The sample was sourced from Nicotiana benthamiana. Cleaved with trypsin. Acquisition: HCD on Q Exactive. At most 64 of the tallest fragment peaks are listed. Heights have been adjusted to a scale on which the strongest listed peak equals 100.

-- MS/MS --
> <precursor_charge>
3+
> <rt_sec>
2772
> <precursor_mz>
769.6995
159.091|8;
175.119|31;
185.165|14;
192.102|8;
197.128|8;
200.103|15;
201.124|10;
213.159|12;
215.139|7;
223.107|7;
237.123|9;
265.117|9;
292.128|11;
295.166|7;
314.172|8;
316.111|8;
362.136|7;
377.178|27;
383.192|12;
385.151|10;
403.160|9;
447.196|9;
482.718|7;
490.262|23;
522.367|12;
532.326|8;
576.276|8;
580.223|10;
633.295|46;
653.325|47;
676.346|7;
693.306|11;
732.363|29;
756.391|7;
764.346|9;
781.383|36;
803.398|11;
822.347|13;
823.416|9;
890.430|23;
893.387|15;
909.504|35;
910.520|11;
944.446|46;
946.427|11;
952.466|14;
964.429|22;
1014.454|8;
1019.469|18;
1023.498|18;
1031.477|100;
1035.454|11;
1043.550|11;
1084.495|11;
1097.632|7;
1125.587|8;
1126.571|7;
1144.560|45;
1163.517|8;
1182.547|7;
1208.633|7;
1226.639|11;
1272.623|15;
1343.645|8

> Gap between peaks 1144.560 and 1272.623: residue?
It works out to 128.063, which fits glutamine (Q) (residue mass 128.059).

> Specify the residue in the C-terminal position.
Arginine (R)

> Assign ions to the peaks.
[(175.119, "y1"), (377.178, "y3"), (490.262, "y4"), (653.325, "y5"), (781.383, "y6"), (944.446, "y7"), (1031.477, "y8"), (1144.560, "y9"), (1272.623, "y10"), (1343.645, "y11"), (265.117, "b2"), (580.223, "b5"), (693.306, "b6"), (822.347, "b7"), (893.387, "b8"), (964.429, "b9"), (1035.454, "b10"), (1163.517, "b11"), (1014.454, "y8-NH3"), (362.136, "b3-H2O"), (237.123, "a2"), (200.103, "AQ internal"), (201.124, "LS internal"), (292.128, "YQ internal"), (314.172, "EAL internal"), (316.111, "DEA internal")]

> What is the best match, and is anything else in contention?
{"YTDEALEAAAQLSYQYISDR": 0.99}